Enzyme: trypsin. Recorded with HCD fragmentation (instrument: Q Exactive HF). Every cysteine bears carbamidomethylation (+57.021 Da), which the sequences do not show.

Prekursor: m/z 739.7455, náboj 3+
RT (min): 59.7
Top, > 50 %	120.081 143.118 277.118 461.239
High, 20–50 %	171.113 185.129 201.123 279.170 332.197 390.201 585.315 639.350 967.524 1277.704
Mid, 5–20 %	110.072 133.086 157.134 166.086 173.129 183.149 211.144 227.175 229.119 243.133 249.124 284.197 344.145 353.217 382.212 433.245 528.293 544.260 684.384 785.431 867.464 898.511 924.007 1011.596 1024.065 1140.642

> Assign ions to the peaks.
| m/z | ion |
|---|---|
| 110.072 | imm(H) |
| 120.081 | imm(F) |
| 143.118 | a_2 |
| 171.113 | b_2 |
| 173.129 | int(LS-CO) |
| 201.123 | int(LS) |
| 227.175 | int(IL) |
| 229.119 | int(ID) |
| 243.133 | int(EI) |
| 284.197 | b_3 |
| 344.145 | int(IDD) |
| 353.217 | b_4-H2O |
| 528.293 | y_4 |
| 585.315 | y_5 |
| 639.350 | y_11^2 |
| 684.384 | y_6 |
| 785.431 | y_7 |
| 867.464 | y_15^2 |
| 898.511 | y_8 |
| 924.007 | y_16^2 |
| 967.524 | y_17^2 |
| 1011.596 | y_9 |
| 1024.065 | y_18^2 |
| 1140.642 | y_10 |
| 1277.704 | y_11 |

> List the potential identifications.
{"GILSIDDLIHEIITVGPHFK": "confident"}

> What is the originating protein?
Large ribosomal subunit protein uL30A (RPL7A, P05737), residues 177 to 196; it is shared, with other genes numbering 1.

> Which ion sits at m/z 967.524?
The ion y_17^2 gives the peak at m/z 967.524; it corresponds to the last 17 residues (SIDDLIHEIITVGPHFK), charge 2+.

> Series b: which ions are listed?
b2 and b3.

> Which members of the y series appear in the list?
y4, y5, y6, y7, y8, y9, y10, y11, y15, y16, y17 and y18.